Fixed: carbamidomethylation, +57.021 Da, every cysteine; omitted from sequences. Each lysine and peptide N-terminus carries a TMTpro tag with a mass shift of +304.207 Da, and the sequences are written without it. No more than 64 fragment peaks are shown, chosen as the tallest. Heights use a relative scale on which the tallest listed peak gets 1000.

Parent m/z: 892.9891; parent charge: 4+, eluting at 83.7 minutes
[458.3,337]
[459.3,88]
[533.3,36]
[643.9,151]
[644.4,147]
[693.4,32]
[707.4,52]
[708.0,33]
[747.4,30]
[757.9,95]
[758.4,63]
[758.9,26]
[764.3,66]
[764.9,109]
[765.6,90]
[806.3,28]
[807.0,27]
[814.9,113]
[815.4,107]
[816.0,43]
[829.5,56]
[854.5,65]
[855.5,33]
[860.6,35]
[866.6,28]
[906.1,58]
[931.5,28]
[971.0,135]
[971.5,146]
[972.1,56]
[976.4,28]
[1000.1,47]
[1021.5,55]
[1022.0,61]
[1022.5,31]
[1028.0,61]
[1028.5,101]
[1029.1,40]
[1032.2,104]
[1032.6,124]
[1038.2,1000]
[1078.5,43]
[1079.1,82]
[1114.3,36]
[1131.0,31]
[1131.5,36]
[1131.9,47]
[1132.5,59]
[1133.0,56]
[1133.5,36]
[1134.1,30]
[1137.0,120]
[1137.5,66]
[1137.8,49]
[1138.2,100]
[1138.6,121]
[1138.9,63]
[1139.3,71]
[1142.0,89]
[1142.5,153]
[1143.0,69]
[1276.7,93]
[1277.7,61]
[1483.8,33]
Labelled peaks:
1038.2,b23(3+)
458.3,y4
1142.5,b18(2+)
643.9,y9(2+)
644.4,y6
971.5,y15(2+)
1032.6,b7
1138.6,y18-17(2+) or y18-18(2+)
814.9,b12(2+)
1028.5,b16(2+)
757.9,y11(2+)
1276.7,b9
459.3,y4 M+1
854.5,y8
1277.7,b9 M+1
1021.5,y16(2+)
707.4,b10(2+)
1078.5,y17(2+)
533.3,b2
860.6,b5
855.5,y8 M+1
747.4,b4
931.5,b6
Hits:
- LDLTIATEDHNTPTLDIDKPIADPVSR (confident)
Formula: C144[13C]14H260N36[15N]4O52
Backbone bonds with an ion: 14 of 26
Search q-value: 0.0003
From protein: 3-isopropylmalate dehydratase large subunit (leuC, A0ABY3WIP8)
Location: 54-80
Organism: Streptomyces formicae
Measured neutral mass: 3567.927 Da
Residues the ladder does not order: L1-D2, L3-T4, E8-D9, P13-D16, I17-D18, P20-I21, A22-D23, P24-R27

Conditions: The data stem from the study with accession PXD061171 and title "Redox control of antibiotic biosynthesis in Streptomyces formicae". The sample was obtained from Streptomyces formicae. Conditions of this sample: material: whole-cell biomass; medium: SFM agar; time: 5 days growth. The proteins had been digested by trypsin. Precursors were fragmented using CID; instrument: Orbitrap Eclipse. Fragment m/z values are accurate only to about 0.5.